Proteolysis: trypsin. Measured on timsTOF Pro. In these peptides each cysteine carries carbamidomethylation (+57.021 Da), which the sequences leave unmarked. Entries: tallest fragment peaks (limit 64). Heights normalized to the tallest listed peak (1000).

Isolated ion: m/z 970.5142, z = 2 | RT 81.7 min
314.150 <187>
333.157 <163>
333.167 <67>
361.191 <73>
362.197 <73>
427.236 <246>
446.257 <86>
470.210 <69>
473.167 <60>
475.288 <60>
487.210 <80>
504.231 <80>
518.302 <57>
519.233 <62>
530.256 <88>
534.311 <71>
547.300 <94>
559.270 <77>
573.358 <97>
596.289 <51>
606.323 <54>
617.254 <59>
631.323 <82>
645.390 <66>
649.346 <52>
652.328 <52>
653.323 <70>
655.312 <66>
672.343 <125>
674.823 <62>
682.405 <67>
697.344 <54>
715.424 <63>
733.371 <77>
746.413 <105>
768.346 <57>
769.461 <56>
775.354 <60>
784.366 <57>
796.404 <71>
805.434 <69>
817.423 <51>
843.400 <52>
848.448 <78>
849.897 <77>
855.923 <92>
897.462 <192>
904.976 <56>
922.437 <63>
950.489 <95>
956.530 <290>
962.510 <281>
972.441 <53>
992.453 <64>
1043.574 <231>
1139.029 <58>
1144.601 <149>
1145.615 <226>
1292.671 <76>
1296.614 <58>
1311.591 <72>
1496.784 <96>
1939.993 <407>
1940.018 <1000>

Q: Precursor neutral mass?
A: In daltons, 1939.014, from (m/z − 1.00728) × 2.

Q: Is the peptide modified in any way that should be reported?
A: No, there is none to report.

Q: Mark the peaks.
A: {"prec": 1940.02, "y8": 956.53, "b4-H2O": 427.24, "y9": 1043.57, "b8": 897.46, "b3-H2O": 314.15, "y10": 1144.60, "y4": 573.36, "b6-H2O": 631.32, "y15++": 848.45, "y2": 361.19, "b7": 796.40, "b12": 1296.61, "y16++": 904.98, "b6": 649.35}

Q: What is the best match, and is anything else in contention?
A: MLSIGFFTSPSQAVIWR, 0.99

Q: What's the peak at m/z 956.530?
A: m/z 956.530 is assigned as y8, that is, the last 8 residues (PSQAVIWR), charge 1+.

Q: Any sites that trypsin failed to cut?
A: Count: 0.

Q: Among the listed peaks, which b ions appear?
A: b6, b7, b8 and b12.

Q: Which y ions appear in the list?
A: y2, y4, y8, y9, y10, y15 and y16.